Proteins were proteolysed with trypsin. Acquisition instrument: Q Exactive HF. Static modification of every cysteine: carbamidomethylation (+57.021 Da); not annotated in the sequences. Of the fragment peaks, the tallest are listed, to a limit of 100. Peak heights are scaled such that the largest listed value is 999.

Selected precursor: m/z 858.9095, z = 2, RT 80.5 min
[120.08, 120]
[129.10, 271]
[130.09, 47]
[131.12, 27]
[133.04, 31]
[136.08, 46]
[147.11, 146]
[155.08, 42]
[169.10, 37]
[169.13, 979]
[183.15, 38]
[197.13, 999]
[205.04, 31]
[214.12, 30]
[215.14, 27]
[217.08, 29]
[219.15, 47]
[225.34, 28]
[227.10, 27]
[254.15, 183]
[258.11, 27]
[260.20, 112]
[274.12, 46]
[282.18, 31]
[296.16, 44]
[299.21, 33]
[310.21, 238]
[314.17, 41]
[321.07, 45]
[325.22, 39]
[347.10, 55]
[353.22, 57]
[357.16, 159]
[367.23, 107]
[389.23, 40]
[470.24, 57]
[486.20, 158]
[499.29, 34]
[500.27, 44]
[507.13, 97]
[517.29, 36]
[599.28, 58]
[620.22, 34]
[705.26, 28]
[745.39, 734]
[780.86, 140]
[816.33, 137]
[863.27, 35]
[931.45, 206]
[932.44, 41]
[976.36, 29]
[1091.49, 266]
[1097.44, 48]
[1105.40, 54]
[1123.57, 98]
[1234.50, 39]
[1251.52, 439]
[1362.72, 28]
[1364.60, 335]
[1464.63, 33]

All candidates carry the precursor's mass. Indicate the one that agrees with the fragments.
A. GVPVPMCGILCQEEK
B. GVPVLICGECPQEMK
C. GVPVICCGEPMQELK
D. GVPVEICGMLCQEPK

C

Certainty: 99%
Ions assigned: {"197.13": "int VP", "169.13": "int VP-28", "745.39": "y6", "1251.52": "y10", "1364.60": "y11", "129.10": "a2", "1091.49": "y9", "310.21": "int PVI", "931.45": "y8", "254.15": "b3", "357.16": "int PMQ", "486.20": "int EPMQ", "147.11": "y1", "780.86": "y13^2", "260.20": "y2", "507.13": "int CCGE", "599.28": "int PMQEL", "470.24": "int PVIC", "353.22": "b4", "347.10": "int CGE", "130.09": "y1-17", "274.12": "int IC", "321.07": "int CC", "500.27": "y4-17", "389.23": "y3", "325.22": "a4", "1234.50": "y10-17", "517.29": "y4", "499.29": "y4-18", "133.04": "immonium C(cam)", "227.10": "int EP"}